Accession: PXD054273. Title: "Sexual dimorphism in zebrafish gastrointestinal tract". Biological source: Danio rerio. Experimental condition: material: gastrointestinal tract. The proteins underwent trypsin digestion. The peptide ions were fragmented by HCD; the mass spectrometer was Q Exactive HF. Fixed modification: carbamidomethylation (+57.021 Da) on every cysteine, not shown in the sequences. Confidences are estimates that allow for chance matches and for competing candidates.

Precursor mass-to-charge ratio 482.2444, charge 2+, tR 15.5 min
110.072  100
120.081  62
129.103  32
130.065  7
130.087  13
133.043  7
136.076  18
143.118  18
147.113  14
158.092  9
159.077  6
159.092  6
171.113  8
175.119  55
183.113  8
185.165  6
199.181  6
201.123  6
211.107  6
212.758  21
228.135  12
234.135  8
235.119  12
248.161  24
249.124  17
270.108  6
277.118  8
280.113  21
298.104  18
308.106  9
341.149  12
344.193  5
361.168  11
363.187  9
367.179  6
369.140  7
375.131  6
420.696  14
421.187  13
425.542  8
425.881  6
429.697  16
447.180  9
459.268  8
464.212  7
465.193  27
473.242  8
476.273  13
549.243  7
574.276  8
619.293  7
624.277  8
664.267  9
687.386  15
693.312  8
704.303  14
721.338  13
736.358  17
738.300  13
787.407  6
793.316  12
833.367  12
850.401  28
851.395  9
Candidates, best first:
* INEMLDTK (high, 99%)
Precursor error: -0.0 ppm
Share of listed intensity explained: 21%
Cleavages seen: 6 of 7
Stretches of unproven order: E3-M4
Fragment assignments: 129.103 -> y1-H2O; 850.401 -> y7; 248.161 -> y2; 736.358 -> y6; 147.113 -> y1; 476.273 -> y4; 130.087 -> y1-NH3; 833.367 -> y7-NH3; 228.135 -> b2; 363.187 -> y3; 473.242 -> parent-H2O^2; 211.107 -> b2-NH3